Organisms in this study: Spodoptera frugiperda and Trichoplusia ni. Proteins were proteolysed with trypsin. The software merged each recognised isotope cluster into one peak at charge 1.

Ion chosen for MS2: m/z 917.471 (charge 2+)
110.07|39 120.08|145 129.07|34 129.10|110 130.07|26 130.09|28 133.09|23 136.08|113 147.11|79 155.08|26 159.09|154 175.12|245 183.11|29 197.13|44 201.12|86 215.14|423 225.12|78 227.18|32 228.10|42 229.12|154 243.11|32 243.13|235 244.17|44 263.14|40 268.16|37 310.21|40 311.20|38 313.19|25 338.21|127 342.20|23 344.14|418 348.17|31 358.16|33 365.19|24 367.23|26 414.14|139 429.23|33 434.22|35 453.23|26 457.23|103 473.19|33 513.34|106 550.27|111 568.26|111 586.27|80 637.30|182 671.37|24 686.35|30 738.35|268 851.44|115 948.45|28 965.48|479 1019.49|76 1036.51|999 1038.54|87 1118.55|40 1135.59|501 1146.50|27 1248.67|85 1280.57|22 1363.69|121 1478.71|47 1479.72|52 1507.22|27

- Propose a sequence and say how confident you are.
  EILDDLVANLTSGQW(+3.99)R
Reliability: 90%

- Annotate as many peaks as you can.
  immonium W 159.09; y1 175.12; int(LD-CO) 201.12; a2 215.14; b2-H2O 225.12; int(IL) 227.18; int(LD) 229.12; b2 243.13; b3-H2O 338.21; int(LDD) 344.14; y2-NH3 348.17; y2 365.19; b4-H2O 453.23; int(ILDD) 457.23; y4 550.27; b5-H2O 568.26; b5 586.27; y5 637.30; y6 738.35; y7 851.44; y8-NH3 948.45; y8 965.48; y9-NH3 1019.49; y9 1036.51; y10-NH3 1118.55; y10 1135.59; y11 1248.67; y12 1363.69; y13 1478.71

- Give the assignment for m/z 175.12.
  The identity of the m/z 175.12 peak is y1: the last residue (R), charge 1+.

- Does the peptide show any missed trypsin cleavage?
  It has none.